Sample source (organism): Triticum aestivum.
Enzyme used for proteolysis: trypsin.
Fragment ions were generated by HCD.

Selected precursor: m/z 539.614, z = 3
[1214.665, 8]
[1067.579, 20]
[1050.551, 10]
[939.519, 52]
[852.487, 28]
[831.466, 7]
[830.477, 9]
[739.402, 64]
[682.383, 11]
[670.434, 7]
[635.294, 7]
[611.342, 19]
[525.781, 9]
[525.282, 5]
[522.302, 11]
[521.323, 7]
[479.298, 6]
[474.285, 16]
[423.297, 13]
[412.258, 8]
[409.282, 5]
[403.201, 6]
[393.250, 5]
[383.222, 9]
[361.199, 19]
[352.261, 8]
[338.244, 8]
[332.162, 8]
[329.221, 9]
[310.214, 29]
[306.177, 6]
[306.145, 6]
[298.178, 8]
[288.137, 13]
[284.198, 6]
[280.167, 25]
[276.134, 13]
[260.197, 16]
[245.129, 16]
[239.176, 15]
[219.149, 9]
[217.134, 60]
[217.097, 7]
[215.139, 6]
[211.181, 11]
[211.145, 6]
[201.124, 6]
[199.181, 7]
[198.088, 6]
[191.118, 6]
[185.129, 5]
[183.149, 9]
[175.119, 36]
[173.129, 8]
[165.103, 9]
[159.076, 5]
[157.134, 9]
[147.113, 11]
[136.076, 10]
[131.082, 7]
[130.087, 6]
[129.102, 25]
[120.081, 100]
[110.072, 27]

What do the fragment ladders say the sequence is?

Charge 3+ and m/z 539.614 put the neutral mass of the precursor at 1615.820 Da.

y series, C-terminal residue first, counted from water plus a proton (19.018):
y1 175.119: +156.101 = R
y2 361.199: +186.080 = W
y3 474.285: +113.086 = L/I
y4 611.342: +137.057 = H
y5 682.383: +71.041 = A
y6 739.402: +57.019 = G
y7 852.487: +113.085 = L/I
y8 939.519: +87.032 = S
y9 1067.579: +128.060 = Q
End of the y ladder to MH+: 549.25 = a gap of unknown composition

The b ladder begins at 1.007 (a proton) and is read from the N-terminus:
b2 245.129: +244.122 = a gap, perhaps F + P, or L/I + M
b3 332.162: +87.033 = S
b4 403.201: +71.039 = A

Given the precursor mass, the b ion at 403.201 and the y ion at 1067.579 break bonds that are 147.05 apart: F

That gives <gap 244.122>SAFQSLGAHLWR; these steps do not settle the rest. Read L as L or I.

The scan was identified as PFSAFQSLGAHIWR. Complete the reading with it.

The gap of 244.122 is PF, calculated 244.121.
Peptide mass: 1615.826 Da (calculated).

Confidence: 0.99
Fragment ions: H immonium 110.07, F immonium 120.08, int SA-CO 131.08, int SA 159.08, int SL-CO 173.13, y1 175.12, int SL 201.12, a2 217.13, b2 245.13, int FQ 276.13, int FSA-H2O 288.14, int FSA 306.15, y4++ 306.18, b3 332.16, y2 361.20, b4 403.20, y3 474.29, y9-NH3++ 525.78, y4 611.34, y5 682.38, y6 739.40, y7 852.49, y8 939.52, y9-NH3 1050.55, y9 1067.58